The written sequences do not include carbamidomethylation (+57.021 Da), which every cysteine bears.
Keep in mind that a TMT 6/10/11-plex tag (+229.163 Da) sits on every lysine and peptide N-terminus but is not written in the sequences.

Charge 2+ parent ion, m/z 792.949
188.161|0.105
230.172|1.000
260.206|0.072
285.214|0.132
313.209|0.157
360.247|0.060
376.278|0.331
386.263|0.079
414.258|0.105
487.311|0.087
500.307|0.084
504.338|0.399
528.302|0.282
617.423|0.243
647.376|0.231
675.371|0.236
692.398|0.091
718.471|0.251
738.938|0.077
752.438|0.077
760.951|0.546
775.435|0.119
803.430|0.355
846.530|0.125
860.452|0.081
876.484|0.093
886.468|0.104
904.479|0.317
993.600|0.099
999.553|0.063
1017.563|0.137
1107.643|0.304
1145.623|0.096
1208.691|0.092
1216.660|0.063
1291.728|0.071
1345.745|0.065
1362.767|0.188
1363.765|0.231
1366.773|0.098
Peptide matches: {"M[Oxidation]TNFQTIQK": "near certain, 99%"}
PTMs: oxidation on M1 | Molecular formula: C64[13C]8H119N15[15N]2O20S | Matched intensity: 68% | Bond coverage: 8 of 8 | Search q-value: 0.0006 | Protein match: Small ribosomal subunit protein uS2 (rpsB, B8FRG5) | Taxon: Desulfitobacterium hafniense | Specificity: one end was not made by the enzyme | Order not shown by the fragments: none
Fragment matches: {"whole tag": 230.172, "y1": 376.278, "b2-CH4SO": 414.258, "y2-NH3": 487.311, "y2": 504.338, "b3-CH4SO": 528.302, "y3": 617.423, "b4-CH4SO": 675.371, "y4": 718.471, "prec-CH4SO²⁺": 760.951, "b5-CH4SO": 803.430, "y5": 846.530, "b6-CH4SO": 904.479, "y6": 993.600, "b7-CH4SO": 1017.563, "y7": 1107.643, "b8-CH4SO": 1145.623, "y8": 1208.691}

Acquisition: The sample under study is from Desulfitobacterium hafniense DCB-2. Experimental condition: strain: DCB-2; material: cells; extract: OFF-Gel peptide fraction; fraction: 12. Proteins were digested with trypsin. Fragment spectra were generated by HCD and measured on Orbitrap Fusion Lumos.